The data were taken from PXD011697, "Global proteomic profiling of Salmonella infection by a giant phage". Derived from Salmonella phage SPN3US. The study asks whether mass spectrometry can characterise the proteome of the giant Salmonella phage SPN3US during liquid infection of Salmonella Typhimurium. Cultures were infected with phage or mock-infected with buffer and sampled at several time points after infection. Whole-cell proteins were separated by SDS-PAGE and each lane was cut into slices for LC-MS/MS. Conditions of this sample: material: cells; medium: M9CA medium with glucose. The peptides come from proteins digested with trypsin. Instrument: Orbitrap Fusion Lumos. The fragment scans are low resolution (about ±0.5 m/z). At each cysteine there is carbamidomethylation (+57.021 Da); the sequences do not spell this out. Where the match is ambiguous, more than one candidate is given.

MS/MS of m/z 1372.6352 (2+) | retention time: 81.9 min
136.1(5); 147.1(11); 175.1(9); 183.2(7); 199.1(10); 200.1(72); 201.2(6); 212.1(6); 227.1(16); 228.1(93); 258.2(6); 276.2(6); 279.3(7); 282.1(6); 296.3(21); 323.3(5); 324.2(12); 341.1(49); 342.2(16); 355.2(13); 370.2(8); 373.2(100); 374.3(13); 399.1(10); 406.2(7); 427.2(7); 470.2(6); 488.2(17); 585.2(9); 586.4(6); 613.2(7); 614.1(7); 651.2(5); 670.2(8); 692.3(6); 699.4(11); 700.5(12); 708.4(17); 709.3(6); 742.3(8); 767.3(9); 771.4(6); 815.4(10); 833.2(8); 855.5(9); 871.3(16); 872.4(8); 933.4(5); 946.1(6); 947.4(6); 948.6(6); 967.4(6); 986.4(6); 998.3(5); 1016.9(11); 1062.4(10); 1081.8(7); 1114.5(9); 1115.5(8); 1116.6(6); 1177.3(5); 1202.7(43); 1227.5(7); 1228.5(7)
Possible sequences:
- NLIPPTMWGYNDDIKDYGYDPEK [99%]
Modifications: none; Formula: C125H178N28O40S; Calculated monoisotopic mass: 2743.2476 Da; Precursor mass error: +3.0 ppm; Matched intensity: 62%
Peak identities:
m/z 136.1: Y immonium
m/z 147.1: y_1
m/z 200.1: a_2
m/z 228.1: b_2
m/z 258.2: y_2-H2O
m/z 276.2: y_2
m/z 324.2: b_3-NH3
m/z 341.1: b_3
m/z 355.2: y_3-H2O
m/z 373.2: y_3
m/z 374.3: y_3 isotope
m/z 470.2: y_4-H2O
m/z 488.2: y_4
m/z 651.2: y_5
m/z 708.4: y_6
m/z 709.3: y_6 isotope
m/z 767.3: b_7
m/z 871.3: y_7
m/z 872.4: y_7 isotope
m/z 986.4: y_8
m/z 1114.5: y_9
m/z 1115.5: y_9 isotope
m/z 1202.7: y_20++
m/z 1227.5: y_10